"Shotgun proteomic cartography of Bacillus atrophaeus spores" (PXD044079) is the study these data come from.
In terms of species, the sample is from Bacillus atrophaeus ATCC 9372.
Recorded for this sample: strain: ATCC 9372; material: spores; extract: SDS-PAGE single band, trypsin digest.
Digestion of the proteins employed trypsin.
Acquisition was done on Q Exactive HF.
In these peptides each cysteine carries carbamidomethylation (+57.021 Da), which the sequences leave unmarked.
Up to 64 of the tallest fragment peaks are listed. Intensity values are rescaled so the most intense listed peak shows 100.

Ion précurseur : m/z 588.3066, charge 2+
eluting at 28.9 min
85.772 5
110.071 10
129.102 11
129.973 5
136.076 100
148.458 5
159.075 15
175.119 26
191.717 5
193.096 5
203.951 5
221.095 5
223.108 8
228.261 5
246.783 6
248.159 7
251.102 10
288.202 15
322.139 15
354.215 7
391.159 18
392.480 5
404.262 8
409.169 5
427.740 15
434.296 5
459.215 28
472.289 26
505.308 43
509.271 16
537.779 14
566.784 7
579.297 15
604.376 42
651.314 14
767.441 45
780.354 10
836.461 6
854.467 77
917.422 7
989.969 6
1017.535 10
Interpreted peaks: 175.119 is y1 +R | 404.262 is y3 +TK | 505.308 is y4 +T | 604.376 is y5 +V | 767.441 is y6 +Y | 854.467 is y7 +S | 427.740 is y7^2 | 1017.535 is y8 +Y | 509.271 is y8^2 | 537.779 is y9^2 +G | 159.075 is b2 +TG | 322.139 is b3 +Y | 409.169 is b4 +S | 836.461 is y7-18 | 391.159 is b4-18 | 579.297 is prec-18^2 | 223.108 is internal-YS-28 | 251.102 is internal-YS | 136.076 is immonium Y
Best candidate: TGYSYVTTKR (firm, 99%)
Chemical formula: C52H82N14O17 | Error: +0.3 ppm | Intensity explained: 71% | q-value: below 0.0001 | Protein match: Alkaline phosphatase 4 (BATR1942_02305, A0ABM5LUH3) | Precursor neutral mass: 1174.599 Da | Residues the ladder does not order: T8-K9